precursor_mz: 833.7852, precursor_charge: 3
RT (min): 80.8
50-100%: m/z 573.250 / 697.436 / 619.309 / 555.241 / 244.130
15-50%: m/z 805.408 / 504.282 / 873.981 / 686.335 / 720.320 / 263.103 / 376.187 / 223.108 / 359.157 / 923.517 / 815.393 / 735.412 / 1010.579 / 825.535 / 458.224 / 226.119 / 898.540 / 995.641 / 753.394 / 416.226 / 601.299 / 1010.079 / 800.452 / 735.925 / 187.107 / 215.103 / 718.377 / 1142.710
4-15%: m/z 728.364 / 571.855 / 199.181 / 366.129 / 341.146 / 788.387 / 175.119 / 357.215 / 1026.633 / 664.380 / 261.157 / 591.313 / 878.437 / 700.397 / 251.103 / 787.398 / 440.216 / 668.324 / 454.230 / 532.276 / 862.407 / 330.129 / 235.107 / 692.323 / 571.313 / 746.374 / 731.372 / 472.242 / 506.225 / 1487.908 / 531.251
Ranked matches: {"(-17.03)-QIWDKVFEAGAEFGIKPIGLAAR": "90%"}
Theoretical neutral mass: 2498.3322 Da; Cleavages seen: 9 of 22; Order not shown by the fragments: Q1-K5, A9-E12, G14-I15, P17-A22
Annotation:
y1 175.119
int VFE 376.187
int KVFE 504.282
y11²⁺ 571.855
y7 697.436
y15²⁺ 735.925
b6 753.394
y16²⁺ 800.452
y8 825.535
y17²⁺ 873.981
y18²⁺ 923.517
y10 995.641
y11 1142.710

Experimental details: Sample source (organism): Maribacter sp. MAR_2009_72. Experimental condition: strain: MAR_2009_72 (DSM 29384); material: cells; medium: HaHa_100V with 0.3 g/L casamino acids; treatment: galactose; dose: 2 g/L; time: harvest at OD600 0.25. Protease used: trypsin. These are HCD spectra acquired on Q Exactive HF.